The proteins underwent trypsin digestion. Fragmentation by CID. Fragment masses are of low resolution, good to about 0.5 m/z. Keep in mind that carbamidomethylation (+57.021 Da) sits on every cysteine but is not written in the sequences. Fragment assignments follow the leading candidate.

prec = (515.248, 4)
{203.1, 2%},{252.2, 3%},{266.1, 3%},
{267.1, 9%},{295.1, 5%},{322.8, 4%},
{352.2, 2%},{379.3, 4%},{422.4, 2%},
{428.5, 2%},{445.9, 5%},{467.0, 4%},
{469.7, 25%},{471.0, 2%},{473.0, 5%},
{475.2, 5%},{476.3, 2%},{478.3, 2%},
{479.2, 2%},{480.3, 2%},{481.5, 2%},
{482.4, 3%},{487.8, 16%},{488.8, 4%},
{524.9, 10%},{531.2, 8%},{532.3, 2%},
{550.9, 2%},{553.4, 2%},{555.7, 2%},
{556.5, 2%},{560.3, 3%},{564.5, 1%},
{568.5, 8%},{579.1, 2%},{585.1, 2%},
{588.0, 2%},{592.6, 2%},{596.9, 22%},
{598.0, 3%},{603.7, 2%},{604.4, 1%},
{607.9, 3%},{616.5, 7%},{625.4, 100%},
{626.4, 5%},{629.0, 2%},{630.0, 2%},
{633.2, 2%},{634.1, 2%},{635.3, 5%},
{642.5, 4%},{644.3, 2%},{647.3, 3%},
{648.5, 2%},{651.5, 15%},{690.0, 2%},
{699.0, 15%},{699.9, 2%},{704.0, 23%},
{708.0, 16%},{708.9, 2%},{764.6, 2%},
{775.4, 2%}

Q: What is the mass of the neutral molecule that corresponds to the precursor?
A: The value is 2056.963 Da, the product of (m/z − 1.00728) and 4.

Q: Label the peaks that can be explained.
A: 475.2 [y3], 647.3 [y5], 607.9 [y10(2+)], 651.5 [y11(2+)], 708.0 [y12(2+)], 764.6 [y13(2+)], 266.1 [b2], 531.2 [b4], 699.0 [y12-H2O(2+)], 476.3 [y3 13C], 532.3 [b4 13C], 648.5 [y5 13C]

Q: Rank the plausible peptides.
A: HQQHLLSSQSHQGDHYR - 0.99

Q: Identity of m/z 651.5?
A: The signal at m/z 651.5 corresponds to y11(2+), namely the last 11 residues (SSQSHQGDHYR), charge 2+.

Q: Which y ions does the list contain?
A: y3, y5, y10, y11, y12 and y13.

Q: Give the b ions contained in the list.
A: b2 and b4.